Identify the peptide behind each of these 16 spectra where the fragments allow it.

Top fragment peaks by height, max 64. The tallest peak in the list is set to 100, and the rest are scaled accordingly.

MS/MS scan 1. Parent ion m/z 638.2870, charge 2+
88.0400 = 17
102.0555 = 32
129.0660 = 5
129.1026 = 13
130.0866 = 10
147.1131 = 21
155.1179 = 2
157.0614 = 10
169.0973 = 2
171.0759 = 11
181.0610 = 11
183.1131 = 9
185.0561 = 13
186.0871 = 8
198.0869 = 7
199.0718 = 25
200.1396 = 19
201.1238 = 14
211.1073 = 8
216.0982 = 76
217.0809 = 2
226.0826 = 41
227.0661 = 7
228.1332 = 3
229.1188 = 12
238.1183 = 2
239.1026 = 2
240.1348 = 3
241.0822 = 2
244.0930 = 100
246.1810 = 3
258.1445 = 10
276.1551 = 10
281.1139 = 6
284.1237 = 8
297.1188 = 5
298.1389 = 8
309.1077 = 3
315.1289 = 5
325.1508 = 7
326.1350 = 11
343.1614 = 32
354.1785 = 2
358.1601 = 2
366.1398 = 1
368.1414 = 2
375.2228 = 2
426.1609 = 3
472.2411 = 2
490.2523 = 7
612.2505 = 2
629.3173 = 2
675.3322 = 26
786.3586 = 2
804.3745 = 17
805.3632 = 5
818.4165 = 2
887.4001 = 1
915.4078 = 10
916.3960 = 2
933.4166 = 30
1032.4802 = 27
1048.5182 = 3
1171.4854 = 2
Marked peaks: 147.1131 -> y1 +K; 276.1551 -> y2 +E; 375.2228 -> y3 +V; 490.2523 -> y4 +S(fo); 675.3322 -> y6 +GQ; 804.3745 -> y7 +E; 933.4166 -> y8 +E; 1032.4802 -> y9 +V; 244.0930 -> b2 +NE; 343.1614 -> b3 +V; 129.1026 -> y1-18; 130.0866 -> y1-17; 258.1445 -> y2-18; 472.2411 -> y4-18; 786.3586 -> y7-18; 915.4078 -> y8-18; 916.3960 -> y8-17; 226.0826 -> b2-18; 227.0661 -> b2-17; 325.1508 -> b3-18; 326.1350 -> b3-17; 216.0982 -> a2; 186.0871 -> int. GQ; 201.1238 -> int. EV-28; 211.1073 -> int. EV-18; 229.1188 -> int. EV; 297.1188 -> int. EGQ-18; 315.1289 -> int. EGQ; 358.1601 -> int. EVE; 102.0555 -> Imm-E
Top candidate: NEVEEGQS(fo)VEK (prob. 90%)

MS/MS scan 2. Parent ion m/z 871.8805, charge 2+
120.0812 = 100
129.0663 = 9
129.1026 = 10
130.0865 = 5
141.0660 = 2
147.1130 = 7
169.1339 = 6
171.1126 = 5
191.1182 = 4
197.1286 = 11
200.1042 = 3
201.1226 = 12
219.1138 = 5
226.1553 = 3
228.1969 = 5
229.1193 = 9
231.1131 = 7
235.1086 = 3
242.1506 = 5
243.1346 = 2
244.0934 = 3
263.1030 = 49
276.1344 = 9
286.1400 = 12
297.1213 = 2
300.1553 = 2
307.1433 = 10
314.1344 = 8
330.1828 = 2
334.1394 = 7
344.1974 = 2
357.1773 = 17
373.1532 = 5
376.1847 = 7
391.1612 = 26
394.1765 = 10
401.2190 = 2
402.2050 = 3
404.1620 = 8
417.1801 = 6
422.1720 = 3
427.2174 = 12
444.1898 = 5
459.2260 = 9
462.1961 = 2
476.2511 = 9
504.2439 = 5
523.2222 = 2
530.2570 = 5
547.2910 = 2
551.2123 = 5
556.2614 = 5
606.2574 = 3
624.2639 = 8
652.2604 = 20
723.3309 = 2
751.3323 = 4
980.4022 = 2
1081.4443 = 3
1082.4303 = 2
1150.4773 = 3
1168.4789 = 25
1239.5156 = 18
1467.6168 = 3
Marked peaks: 147.1130 -> y1 +K; 307.1433 -> y2 +C(cam); 422.1720 -> y3 +S(fo); 551.2123 -> y4 +E; 652.2604 -> y5 +T; 751.3323 -> y6 +V; 980.4022 -> y8 +ND; 1081.4443 -> y9 +T; 1168.4789 -> y10 +S; 1239.5156 -> y11 +A; 1467.6168 -> y13 +DL; 129.0663 -> b2 +GA; 276.1344 -> b3 +F; 391.1612 -> b4 +D; 504.2439 -> b5 +L; 129.1026 -> y1-18; 130.0865 -> y1-17; 404.1620 -> y3-18; 1150.4773 -> y10-18; 373.1532 -> b4-18; 476.2511 -> a5; 191.1182 -> int. AF-28; 201.1226 -> int. VT; 219.1138 -> int. AF; 229.1193 -> int. DL; 235.1086 -> int. FD-28; 263.1030 -> int. FD; 300.1553 -> int. DLA; 334.1394 -> int. AFD; 376.1847 -> int. FDL; 120.0812 -> Imm-F
Top candidate: GAFDLASTNDVTES(fo)C(cam)K (prob. 75%); GAFDLASTNDVT(fo)ESC(cam)K (prob. 10%)
The site of the modification is ambiguous.

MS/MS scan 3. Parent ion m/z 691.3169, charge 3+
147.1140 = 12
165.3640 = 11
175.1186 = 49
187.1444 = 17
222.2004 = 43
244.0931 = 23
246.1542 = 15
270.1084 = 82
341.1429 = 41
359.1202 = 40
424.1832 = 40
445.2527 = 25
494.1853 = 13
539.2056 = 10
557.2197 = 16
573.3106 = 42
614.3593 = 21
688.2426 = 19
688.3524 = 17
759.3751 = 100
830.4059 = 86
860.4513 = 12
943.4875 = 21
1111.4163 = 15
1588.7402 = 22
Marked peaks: 175.1186 -> y1 +R; 246.1542 -> y2 +A; 445.2527 -> y4 +AQ; 573.3106 -> y5 +Q; 759.3751 -> y7 +AD; 830.4059 -> y8 +A; 943.4875 -> y9 +L; 341.1429 -> b3 +PEN; 557.2197 -> b5 +TD; 424.1832 -> b4-18; 539.2056 -> b5-18; 1111.4163 -> b11-18; 244.0931 -> int. EN; 270.1084 -> int. PGD
Top candidate: PENTDMPGDATLAADQAQAR (prob. 90%)

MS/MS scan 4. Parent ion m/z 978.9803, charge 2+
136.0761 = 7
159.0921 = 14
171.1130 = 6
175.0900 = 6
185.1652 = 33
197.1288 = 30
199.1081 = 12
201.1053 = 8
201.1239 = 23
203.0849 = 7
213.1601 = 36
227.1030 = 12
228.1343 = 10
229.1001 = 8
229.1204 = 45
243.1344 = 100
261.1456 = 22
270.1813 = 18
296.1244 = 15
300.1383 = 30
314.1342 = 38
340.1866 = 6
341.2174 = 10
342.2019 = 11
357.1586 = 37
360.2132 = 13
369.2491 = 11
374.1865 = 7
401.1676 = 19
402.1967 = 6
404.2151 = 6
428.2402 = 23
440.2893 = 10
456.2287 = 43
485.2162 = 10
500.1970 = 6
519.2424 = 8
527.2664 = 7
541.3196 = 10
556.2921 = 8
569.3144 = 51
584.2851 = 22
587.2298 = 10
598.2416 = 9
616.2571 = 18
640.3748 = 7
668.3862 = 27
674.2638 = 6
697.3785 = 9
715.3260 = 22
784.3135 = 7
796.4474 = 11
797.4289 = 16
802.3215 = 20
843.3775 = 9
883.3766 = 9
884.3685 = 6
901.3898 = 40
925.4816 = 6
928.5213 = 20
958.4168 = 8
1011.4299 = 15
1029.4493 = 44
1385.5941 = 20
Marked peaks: 261.1456 -> y2 +EL; 360.2132 -> y3 +V; 928.5213 -> y9; 500.1970 -> b5; 587.2298 -> b6 +S; 674.2638 -> b7 +S; 802.3215 -> b8 +Q; 901.3898 -> b9 +V; 958.4168 -> b10 +G; 1029.4493 -> b11 +A; 1385.5941 -> b15; 243.1344 -> y2-18; 342.2019 -> y3-18; 784.3135 -> b8-18; 883.3766 -> b9-18; 884.3685 -> b9-17; 1011.4299 -> b11-18; 228.1343 -> int. VGA; 270.1813 -> int. GVL; 296.1244 -> int. DPT-18; 300.1383 -> int. APM; 314.1342 -> int. DPT; 341.2174 -> int. AGVL; 357.1586 -> int. GAPM; 369.2491 -> int. GVLV; 401.1676 -> int. PTDS; 402.1967 -> int. SSQV; 456.2287 -> int. PMAGV; 569.3144 -> int. PMAGVL; 616.2571 -> int. PTDSSQ
Top candidate: ADPTDSSQVGAPMAGVLVEL (prob. 99%)

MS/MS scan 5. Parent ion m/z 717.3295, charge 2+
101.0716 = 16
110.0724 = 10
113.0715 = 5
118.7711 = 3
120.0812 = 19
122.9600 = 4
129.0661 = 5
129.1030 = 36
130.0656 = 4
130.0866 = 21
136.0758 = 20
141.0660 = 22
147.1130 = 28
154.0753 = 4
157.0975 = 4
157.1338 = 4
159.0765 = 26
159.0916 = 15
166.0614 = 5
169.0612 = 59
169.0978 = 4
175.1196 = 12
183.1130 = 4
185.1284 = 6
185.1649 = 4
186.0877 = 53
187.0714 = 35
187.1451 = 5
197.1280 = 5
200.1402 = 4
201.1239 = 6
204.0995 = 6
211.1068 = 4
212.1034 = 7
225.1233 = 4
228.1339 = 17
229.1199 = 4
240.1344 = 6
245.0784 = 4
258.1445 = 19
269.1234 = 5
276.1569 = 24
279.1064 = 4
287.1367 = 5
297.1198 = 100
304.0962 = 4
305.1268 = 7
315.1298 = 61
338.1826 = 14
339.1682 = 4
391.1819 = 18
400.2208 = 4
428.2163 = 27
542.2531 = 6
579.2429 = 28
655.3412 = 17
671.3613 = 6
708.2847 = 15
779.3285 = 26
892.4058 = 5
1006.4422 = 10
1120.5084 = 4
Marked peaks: 147.1130 -> y1 +K; 276.1569 -> y2 +E; 391.1819 -> y3 +D; 579.2429 -> y5 +GM; 708.2847 -> y6 +E; 779.3285 -> y7 +A; 892.4058 -> y8 +L; 1006.4422 -> y9 +N; 187.0714 -> b2 +(fo)-GT; 315.1298 -> b3 +Q; 428.2163 -> b4 +L; 542.2531 -> b5 +N; 655.3412 -> b6 +L; 129.1030 -> y1-18; 130.0866 -> y1-17; 258.1445 -> y2-18; 169.0612 -> b2-18; 297.1198 -> b3-18; 159.0765 -> a2; 287.1367 -> a3; 400.2208 -> a4; 157.1338 -> int. LA-28; 185.1284 -> int. LA; 200.1402 -> int. LN-28; 228.1339 -> int. LN; 245.0784 -> int. DE; 304.0962 -> int. GMD; 101.0716 -> Imm-Q
Top candidate: (fo)-GTQLNLAEGMDEK (prob. 90%)

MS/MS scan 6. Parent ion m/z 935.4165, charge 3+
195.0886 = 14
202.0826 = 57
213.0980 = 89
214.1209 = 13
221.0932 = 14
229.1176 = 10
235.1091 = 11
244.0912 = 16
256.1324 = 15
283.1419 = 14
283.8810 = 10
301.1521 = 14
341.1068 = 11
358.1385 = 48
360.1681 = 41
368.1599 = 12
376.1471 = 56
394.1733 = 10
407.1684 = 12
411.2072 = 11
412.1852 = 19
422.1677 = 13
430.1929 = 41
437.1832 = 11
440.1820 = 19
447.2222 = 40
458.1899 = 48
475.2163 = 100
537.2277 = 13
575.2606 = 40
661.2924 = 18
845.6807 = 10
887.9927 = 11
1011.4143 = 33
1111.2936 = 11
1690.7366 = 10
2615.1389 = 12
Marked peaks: 213.0980 -> y2 +GH; 360.1681 -> y3 +F; 575.2606 -> y5 +SQ; 1011.4143 -> y9; 376.1471 -> b4; 475.2163 -> b5 +V; 661.2924 -> b6 +W; 195.0886 -> y2-18; 244.0912 -> b3-18; 358.1385 -> b4-18; 458.1899 -> b5-17; 447.2222 -> a5; 202.0826 -> int. SN; 214.1209 -> int. NV; 221.0932 -> int. GY; 235.1091 -> int. FS; 283.1419 -> int. SNV-18; 301.1521 -> int. SNV; 368.1599 -> int. GYF
Top candidate: SSSNVWGYFSVGSAGGIHSFSDSQFGH (prob. 90%)

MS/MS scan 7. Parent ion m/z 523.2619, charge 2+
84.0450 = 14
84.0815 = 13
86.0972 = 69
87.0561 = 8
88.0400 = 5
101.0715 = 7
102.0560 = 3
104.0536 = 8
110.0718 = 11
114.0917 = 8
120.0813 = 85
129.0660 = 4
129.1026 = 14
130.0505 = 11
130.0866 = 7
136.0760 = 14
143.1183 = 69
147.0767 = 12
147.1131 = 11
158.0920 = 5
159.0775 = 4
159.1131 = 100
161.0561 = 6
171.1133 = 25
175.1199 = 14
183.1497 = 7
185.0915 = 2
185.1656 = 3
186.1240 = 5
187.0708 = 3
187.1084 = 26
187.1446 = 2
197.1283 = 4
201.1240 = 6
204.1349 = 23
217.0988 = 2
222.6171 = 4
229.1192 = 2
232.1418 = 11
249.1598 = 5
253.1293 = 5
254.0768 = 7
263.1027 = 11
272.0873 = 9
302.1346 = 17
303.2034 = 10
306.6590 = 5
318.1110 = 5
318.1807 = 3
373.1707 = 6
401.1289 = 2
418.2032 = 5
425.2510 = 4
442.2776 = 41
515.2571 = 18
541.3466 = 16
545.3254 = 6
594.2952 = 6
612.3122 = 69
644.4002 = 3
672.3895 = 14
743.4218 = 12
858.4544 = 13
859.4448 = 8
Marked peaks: 175.1199 -> y1 +R; 232.1418 -> y2 +G; 418.2032 -> y4 +GE; 515.2571 -> y5 +P; 612.3122 -> y6 +P; 306.6590 -> y6^2+; 171.1133 -> b2 +GL; 318.1807 -> b3 +F; 158.0920 -> y1-17; 594.2952 -> y6-18; 143.1183 -> a2; 159.0775 -> int. GE-28; 187.0708 -> int. GE; 263.1027 -> int. FD; 84.0450 -> Imm-E-18; 86.0972 -> Imm-L/I; 88.0400 -> Imm-D; 102.0560 -> Imm-E; 120.0813 -> Imm-F
Top candidate: GLFDPPGEGR via the M+1 peak (prob. 99%)

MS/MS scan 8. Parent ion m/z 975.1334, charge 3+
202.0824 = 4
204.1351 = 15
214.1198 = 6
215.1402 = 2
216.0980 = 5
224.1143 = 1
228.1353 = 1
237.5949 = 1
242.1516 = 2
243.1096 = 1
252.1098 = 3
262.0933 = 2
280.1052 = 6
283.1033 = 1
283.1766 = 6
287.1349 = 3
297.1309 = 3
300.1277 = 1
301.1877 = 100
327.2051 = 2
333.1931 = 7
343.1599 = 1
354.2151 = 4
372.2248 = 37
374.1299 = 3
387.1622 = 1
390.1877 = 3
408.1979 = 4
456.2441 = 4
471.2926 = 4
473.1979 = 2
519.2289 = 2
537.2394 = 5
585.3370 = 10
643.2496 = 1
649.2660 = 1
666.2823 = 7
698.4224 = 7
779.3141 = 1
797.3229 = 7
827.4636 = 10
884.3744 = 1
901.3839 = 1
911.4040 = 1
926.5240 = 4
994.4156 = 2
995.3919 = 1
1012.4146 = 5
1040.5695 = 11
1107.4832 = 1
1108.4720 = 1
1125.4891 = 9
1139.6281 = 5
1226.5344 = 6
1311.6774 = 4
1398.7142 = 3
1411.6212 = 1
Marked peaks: 204.1351 -> y2 +GK; 301.1877 -> y3 +P; 372.2248 -> y4 +A; 471.2926 -> y5 +V; 585.3370 -> y6 +N; 698.4224 -> y7 +I; 827.4636 -> y8 +E; 926.5240 -> y9 +V; 1040.5695 -> y10 +N; 1139.6281 -> y11 +V; 1311.6774 -> y13 +GD; 1398.7142 -> y14 +S; 280.1052 -> b2 +(fo)-NH; 408.1979 -> b3 +K; 537.2394 -> b4 +E; 666.2823 -> b5 +E; 797.3229 -> b6 +M; 1012.4146 -> b8 +SQ; 1125.4891 -> b9 +L; 1226.5344 -> b10 +T; 1411.6212 -> b12 +GQ; 283.1766 -> y3-18; 354.2151 -> y4-18; 262.0933 -> b2-18; 390.1877 -> b3-18; 519.2289 -> b4-18; 649.2660 -> b5-17; 779.3141 -> b6-18; 994.4156 -> b8-18; 995.3919 -> b8-17; 1107.4832 -> b9-18; 1108.4720 -> b9-17; 884.3744 -> b16-17^2+; 252.1098 -> a2; 202.0824 -> int. NS; 214.1198 -> int. VN; 215.1402 -> int. LT; 216.0980 -> int. SQ; 228.1353 -> int. IN; 242.1516 -> int. QL; 243.1096 -> int. QN; 287.1349 -> int. TGQ; 300.1277 -> int. GQN; 343.1599 -> int. NVE; 374.1299 -> int. NSGD; 387.1622 -> int. GQNS; 456.2441 -> int. NVEI
Top candidate: (fo)-NHKEEMSQLTGQNSGDVNVEINVAPGK (prob. 70%); NHK(fo)EEMSQLTGQNSGDVNVEINVAPGK (prob. 20%)
The site of the modification is ambiguous.

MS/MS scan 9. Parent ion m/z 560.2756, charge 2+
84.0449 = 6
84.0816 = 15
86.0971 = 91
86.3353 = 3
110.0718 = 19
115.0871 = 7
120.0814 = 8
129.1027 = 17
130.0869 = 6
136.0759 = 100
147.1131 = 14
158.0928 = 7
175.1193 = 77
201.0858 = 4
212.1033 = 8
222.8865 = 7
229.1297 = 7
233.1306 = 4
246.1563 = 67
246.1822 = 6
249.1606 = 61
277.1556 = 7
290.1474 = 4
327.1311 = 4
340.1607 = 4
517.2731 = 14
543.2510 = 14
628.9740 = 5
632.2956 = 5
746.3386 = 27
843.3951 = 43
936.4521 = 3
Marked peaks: 175.1193 -> y1 +R; 290.1474 -> y2 +D; 517.2731 -> y4 +NL; 632.2956 -> y5 +D; 746.3386 -> y6 +N; 843.3951 -> y7 +P; 277.1556 -> b2 +LY; 158.0928 -> y1-17; 249.1606 -> a2; 212.1033 -> int. PN; 327.1311 -> int. PND; 86.0971 -> Imm-L/I; 136.0759 -> Imm-Y
Top candidate: LYPNDNLDR (prob. 99%)

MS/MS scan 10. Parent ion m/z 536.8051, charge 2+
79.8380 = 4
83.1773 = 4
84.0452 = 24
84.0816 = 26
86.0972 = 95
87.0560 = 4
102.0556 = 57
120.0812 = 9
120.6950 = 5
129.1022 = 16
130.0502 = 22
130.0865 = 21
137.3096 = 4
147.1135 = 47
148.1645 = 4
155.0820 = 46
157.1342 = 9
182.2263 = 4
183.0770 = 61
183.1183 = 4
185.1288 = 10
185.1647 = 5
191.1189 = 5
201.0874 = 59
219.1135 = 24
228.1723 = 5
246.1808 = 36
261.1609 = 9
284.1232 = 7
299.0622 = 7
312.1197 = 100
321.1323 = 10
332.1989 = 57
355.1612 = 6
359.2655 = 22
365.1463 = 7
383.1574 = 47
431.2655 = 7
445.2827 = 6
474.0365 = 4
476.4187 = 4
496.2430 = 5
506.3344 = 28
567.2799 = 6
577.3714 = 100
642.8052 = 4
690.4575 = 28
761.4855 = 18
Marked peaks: 147.1135 -> y1 +K; 246.1808 -> y2 +V; 359.2655 -> y3 +L; 506.3344 -> y4 +F; 577.3714 -> y5 +A; 690.4575 -> y6 +I; 761.4855 -> y7 +A; 201.0874 -> b2 +EA; 312.1197 -> b3 +E(-h2o); 383.1574 -> b4 +A; 496.2430 -> b5 +I; 567.2799 -> b6 +A; 129.1022 -> y1-18; 130.0865 -> y1-17; 228.1723 -> y2-18; 183.0770 -> b2-18; 365.1463 -> b4-18; 102.0556 -> a1; 284.1232 -> a3; 355.1612 -> a4; 157.1342 -> int. AI-28; 185.1288 -> int. AI; 191.1189 -> int. AF-28; 219.1135 -> int. AF; 261.1609 -> int. FL; 332.1989 -> int. IAF; 431.2655 -> int. AFLV; 445.2827 -> int. IAFL; 84.0452 -> Imm-E-18; 84.0816 -> Imm-K-17; 86.0972 -> Imm-L/I; 120.0812 -> Imm-F
Top candidate: EAE(-h2o)AIAFLVK (prob. 90%)

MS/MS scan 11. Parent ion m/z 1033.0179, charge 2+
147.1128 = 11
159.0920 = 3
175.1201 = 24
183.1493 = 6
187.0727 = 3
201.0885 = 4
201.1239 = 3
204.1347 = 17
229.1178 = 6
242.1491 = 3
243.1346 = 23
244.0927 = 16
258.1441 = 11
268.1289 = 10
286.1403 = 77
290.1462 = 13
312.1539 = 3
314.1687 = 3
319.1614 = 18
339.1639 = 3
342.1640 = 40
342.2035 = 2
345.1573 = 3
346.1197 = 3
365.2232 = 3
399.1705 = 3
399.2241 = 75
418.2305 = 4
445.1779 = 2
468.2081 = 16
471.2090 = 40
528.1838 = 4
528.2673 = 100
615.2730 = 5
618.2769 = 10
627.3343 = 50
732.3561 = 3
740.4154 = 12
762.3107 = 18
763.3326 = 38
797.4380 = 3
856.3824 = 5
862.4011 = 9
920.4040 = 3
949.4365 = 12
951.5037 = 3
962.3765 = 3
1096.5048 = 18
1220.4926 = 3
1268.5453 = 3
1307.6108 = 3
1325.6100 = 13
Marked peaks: 147.1128 -> y1 +K; 204.1347 -> y2 +G; 319.1614 -> y3 +D; 418.2305 -> y4 +V; 763.3326 -> y7 +GC(cam)Q; 862.4011 -> y8 +V; 949.4365 -> y9 +S; 1096.5048 -> y10 +F; 1325.6100 -> y13 +GTA; 187.0727 -> b2 +(fo)-GT; 286.1403 -> b3 +V; 399.2241 -> b4 +L; 528.2673 -> b5 +E; 627.3343 -> b6 +V; 740.4154 -> b7 +L; 797.4380 -> b8 +G; 1307.6108 -> y13-18; 268.1289 -> b3-18; 951.5037 -> b10-18; 258.1441 -> a3; 201.1239 -> int. TV; 229.1178 -> int. EV; 243.1346 -> int. LE; 342.2035 -> int. VLE; 346.1197 -> int. GC(cam)Q
Top candidate: (fo)-GTVLEVLGTAFSVGC(cam)QVDGK (prob. 90%)

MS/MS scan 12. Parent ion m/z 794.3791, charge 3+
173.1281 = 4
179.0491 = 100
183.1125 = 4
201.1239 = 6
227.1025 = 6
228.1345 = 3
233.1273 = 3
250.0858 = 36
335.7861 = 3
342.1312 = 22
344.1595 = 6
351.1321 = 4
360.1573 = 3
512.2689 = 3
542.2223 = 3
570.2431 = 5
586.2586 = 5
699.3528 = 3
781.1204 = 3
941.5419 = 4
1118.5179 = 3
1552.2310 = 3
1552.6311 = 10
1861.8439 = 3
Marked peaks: 179.0491 -> y1 +C(cam); 250.0858 -> y2 +A; 351.1321 -> y3 +T; 201.1239 -> b2 +LS; 183.1125 -> b2-18; 512.2689 -> b5-18; 173.1281 -> a2; 227.1025 -> int. EP; 228.1345 -> int. VAG; 342.1312 -> int. DPE; 360.1573 -> int. DLM; 586.2586 -> int. PEDLM
Top candidate: LSLSEPYTVAGVDPEDLMLTAC(cam) (prob. 60%)

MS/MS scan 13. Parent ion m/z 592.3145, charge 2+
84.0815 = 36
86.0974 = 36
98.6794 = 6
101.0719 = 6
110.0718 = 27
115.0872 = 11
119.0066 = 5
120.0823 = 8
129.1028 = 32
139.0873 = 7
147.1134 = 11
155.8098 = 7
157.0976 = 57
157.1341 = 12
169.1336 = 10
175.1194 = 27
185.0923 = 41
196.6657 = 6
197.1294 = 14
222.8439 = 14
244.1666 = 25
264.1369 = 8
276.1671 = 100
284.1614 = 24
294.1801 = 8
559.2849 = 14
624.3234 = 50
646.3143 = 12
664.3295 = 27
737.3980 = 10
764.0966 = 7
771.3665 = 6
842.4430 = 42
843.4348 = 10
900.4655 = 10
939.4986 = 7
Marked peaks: 175.1194 -> y1 +R; 276.1671 -> y2 +T; 559.2849 -> y5 +PAD; 646.3143 -> y6 +S; 842.4430 -> y8 +PV; 939.4986 -> y9 +P; 157.0976 -> b2 +VG; 139.0873 -> b2-18; 129.1028 -> a2; 169.1336 -> int. PV-28; 185.0923 -> int. SP; 197.1294 -> int. PV; 284.1614 -> int. PVS; 294.1801 -> int. PPV
Top candidate: VGSPPVSPADTR via the M+1 peak (prob. 90%)

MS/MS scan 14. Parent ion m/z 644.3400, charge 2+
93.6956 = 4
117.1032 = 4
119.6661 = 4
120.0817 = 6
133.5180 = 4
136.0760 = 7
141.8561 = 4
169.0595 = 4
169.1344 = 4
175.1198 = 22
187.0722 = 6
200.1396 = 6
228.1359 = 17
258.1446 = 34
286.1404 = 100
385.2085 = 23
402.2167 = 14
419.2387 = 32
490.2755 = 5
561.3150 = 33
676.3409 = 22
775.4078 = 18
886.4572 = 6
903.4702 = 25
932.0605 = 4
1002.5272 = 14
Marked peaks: 175.1198 -> y1 +R; 419.2387 -> y3 +PF; 490.2755 -> y4 +A; 561.3150 -> y5 +A; 676.3409 -> y6 +D; 775.4078 -> y7 +V; 903.4702 -> y8 +Q; 1002.5272 -> y9 +V; 187.0722 -> b2 +(fo)-SA; 286.1404 -> b3 +V; 385.2085 -> b4 +V; 402.2167 -> y3-17; 886.4572 -> y8-17; 169.0595 -> b2-18; 258.1446 -> a3; 200.1396 -> int. VQ-28; 228.1359 -> int. VQ; 120.0817 -> Imm-F
Top candidate: (fo)-SAVVQVDAAPFR (prob. 85%)

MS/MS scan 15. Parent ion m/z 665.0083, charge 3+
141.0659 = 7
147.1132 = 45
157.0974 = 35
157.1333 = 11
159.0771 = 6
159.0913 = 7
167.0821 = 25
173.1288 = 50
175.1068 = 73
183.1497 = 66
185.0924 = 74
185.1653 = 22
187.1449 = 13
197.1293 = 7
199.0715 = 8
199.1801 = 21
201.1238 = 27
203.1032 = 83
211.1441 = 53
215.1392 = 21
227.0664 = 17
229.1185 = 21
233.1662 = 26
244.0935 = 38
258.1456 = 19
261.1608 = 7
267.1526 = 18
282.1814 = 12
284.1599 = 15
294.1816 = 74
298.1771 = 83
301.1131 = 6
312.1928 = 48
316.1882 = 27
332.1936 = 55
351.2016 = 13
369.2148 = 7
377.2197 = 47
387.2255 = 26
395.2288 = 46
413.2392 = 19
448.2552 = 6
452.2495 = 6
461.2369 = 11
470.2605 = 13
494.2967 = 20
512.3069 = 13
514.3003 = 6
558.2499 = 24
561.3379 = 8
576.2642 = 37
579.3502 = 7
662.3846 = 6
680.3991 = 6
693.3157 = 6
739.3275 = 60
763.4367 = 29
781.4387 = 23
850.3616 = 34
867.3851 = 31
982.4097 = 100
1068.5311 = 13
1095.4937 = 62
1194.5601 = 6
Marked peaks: 147.1132 -> y1 +K; 332.1936 -> y3 +GQ; 461.2369 -> y4 +E; 576.2642 -> y5 +S(fo); 739.3275 -> y6 +Y; 867.3851 -> y7 +Q; 982.4097 -> y8 +D; 1095.4937 -> y9 +I; 1194.5601 -> y10 +V; 203.1032 -> b2 +TT; 316.1882 -> b3 +L; 387.2255 -> b4 +A; 258.1456 -> y2-17; 558.2499 -> y5-18; 850.3616 -> y7-17; 185.0924 -> b2-18; 298.1771 -> b3-18; 369.2148 -> b4-18; 579.3502 -> b6-18; 680.3991 -> b7-18; 175.1068 -> a2; 173.1288 -> int. TV-28; 183.1497 -> int. PL-28; 187.1449 -> int. TL-28; 197.1293 -> int. TL-18; 201.1238 -> int. TV; 211.1441 -> int. PL; 215.1392 -> int. TL; 229.1185 -> int. ID; 244.0935 -> int. DQ; 282.1814 -> int. LAP; 294.1816 -> int. PLT-18; 312.1928 -> int. PLT; 413.2392 -> int. PLTT; 512.3069 -> int. PLTTV
Top candidate: TTLAPLTTVIDQYS(fo)EGQK (prob. 90%)

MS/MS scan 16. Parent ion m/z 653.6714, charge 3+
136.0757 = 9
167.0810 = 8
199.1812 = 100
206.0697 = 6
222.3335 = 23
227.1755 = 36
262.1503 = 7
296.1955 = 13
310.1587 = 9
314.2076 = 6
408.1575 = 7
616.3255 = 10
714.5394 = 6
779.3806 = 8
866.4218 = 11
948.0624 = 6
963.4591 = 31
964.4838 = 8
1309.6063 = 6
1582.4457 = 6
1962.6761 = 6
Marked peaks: 262.1503 -> y2 +SR; 616.3255 -> y3 +K(bio); 779.3806 -> y4 +Y; 866.4218 -> y5 +S; 963.4591 -> y6 +P; 227.1755 -> b2 +LL; 314.2076 -> b3 +S; 296.1955 -> b3-18; 199.1812 -> a2; 136.0757 -> Imm-Y
Top candidate: LLSAPPTTTNPSYK(bio)SR (prob. 40%)

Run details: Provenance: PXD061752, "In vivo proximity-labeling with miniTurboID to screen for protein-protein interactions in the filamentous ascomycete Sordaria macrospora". organism=Sordaria macrospora. Digestion was done with trypsin. Data acquired on Q Exactive HF. Where isotope peaks gave a fragment's charge, it was converted to its singly charged m/z.